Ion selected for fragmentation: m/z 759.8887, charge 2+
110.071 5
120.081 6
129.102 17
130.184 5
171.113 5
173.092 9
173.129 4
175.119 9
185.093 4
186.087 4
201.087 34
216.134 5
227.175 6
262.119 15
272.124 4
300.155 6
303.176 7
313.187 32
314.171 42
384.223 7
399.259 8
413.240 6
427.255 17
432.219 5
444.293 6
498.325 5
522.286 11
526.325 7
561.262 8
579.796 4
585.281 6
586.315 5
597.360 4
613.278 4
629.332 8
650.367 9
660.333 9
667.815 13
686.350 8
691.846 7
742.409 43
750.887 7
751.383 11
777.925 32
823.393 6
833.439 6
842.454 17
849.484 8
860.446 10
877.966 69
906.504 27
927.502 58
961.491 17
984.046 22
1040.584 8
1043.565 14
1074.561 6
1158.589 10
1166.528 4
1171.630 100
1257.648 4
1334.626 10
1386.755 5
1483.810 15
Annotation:
| m/z | ion |
|---|---|
| 175.12 | y1+ +R |
| 444.29 | y4+ +GLV |
| 849.48 | y7+ +YLE |
| 906.50 | y8+ +G |
| 1043.57 | y9+ +H |
| 522.29 | y9++ |
| 1158.59 | y10+ +D |
| 579.80 | y10++ |
| 1257.65 | y11+ +V |
| 629.33 | y11++ |
| 686.35 | y12++ +N |
| 262.12 | b2+ +FN |
| 613.28 | b5+ +VDH |
| 585.28 | a5+ |
| 750.89 | p-H2O++ |
| 751.38 | p-NH3++ |
| 110.07 | imm H |
| 120.08 | imm F |
Proposed peptides:
1. FNVDHGYLEGLVR, 99%
Molecular formula: C69H103N19O20
Calculated mass: 1517.7627 Da
Explained intensity: 19%
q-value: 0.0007
Taxon: Rattus norvegicus
Stretches of unproven order: Y7-E9, G10-V12

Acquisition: Source organism: Rattus norvegicus. The enzyme used for digestion was trypsin. Recorded with HCD fragmentation (instrument: Orbitrap Fusion).